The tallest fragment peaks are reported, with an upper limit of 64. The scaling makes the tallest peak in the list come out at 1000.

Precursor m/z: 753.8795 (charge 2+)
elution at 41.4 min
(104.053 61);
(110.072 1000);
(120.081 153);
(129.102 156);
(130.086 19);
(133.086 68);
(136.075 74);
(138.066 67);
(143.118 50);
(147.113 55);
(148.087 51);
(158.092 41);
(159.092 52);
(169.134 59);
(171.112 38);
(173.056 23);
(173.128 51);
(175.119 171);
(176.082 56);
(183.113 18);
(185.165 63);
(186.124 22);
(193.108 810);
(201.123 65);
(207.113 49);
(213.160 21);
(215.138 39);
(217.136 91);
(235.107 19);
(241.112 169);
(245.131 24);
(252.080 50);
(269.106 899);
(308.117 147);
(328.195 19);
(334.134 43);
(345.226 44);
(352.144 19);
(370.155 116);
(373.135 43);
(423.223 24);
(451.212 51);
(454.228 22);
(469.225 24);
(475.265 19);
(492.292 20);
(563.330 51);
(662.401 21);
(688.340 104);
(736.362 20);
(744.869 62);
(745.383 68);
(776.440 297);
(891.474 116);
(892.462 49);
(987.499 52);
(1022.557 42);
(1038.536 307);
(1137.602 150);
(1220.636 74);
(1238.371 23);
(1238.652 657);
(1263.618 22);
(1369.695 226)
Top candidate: HMTVFDNVAFGLR
How sure: very strong
Modifications: none; Theoretical neutral mass: 1505.7449 Da; Precursor mass error: -0.3 ppm; Bonds covered: 11 of 12; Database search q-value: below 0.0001; Observed mass: 1505.744 Da
What each peak is:
ion	m/z
Imm-M	104.053
Imm-H	110.072
Imm-F	120.081
internal-VA-CO	143.118
y1-NH3+	158.092
internal-VA	171.112
internal-TV-CO	173.128
y1+	175.119
internal-TV-H2O	183.113
internal-TV	201.123
a2+	241.112
b2+	269.106
y3-NH3+	328.195
y3+	345.226
b3-H2O+	352.144
b3+	370.155
b4-H2O+	451.212
b4+	469.225
y4-NH3+	475.265
y4+	492.292
y5+	563.330
y6+	662.401
p-H2O++	744.869
y7+	776.440
y8+	891.474
y9+	1038.536
y10+	1137.602
y11-H2O+	1220.636
y11+	1238.652
y12+	1369.695

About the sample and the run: Protein digestion was performed with trypsin. For these measurements the instrument was Q Exactive.